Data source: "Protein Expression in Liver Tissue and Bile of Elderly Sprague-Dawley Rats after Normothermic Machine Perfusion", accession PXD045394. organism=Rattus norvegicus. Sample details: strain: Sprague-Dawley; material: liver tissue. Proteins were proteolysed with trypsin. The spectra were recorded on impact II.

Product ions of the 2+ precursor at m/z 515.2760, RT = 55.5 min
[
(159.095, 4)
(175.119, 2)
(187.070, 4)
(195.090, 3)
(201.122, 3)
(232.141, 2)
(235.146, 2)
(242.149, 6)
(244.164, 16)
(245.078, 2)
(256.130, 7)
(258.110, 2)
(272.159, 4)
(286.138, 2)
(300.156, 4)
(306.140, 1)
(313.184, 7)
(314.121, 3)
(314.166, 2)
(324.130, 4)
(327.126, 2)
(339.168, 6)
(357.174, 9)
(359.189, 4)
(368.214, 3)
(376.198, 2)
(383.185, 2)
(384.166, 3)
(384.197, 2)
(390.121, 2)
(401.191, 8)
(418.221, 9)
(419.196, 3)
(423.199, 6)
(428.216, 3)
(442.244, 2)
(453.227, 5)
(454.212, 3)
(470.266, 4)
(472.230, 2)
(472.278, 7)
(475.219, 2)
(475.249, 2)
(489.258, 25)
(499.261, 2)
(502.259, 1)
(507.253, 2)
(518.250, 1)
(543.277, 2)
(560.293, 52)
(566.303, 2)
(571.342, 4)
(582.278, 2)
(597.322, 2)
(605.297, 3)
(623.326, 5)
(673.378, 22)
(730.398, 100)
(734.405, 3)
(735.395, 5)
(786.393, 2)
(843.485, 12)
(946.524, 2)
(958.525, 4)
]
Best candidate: ADIGLAAWGR - very high
Mods: none | Calculated mass: 1028.5403 Da | Bond coverage: 9 of 9 | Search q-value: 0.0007 | Source protein: Adenosylhomocysteinase (Ahcy, P10760) | Location: 10-19 | Stretches of unproven order: none
Fragment assignments: y1+ (175.12), y2+ (232.14), y3+ (418.22), y4+ (489.26), y5+ (560.29), y6+ (673.38), y7+ (730.40), y8+ (843.49), y9+ (958.53), b2+ (187.07), b3+ (300.16), b4+ (357.17), b5+ (470.27), y3-NH3+ (401.19), y4-NH3+ (472.23), y5-NH3+ (543.28), b4-H2O+ (339.17), a3+ (272.16), internal GLA (242.15), internal DIG (286.14), internal LAAW (442.24), imm W (159.10)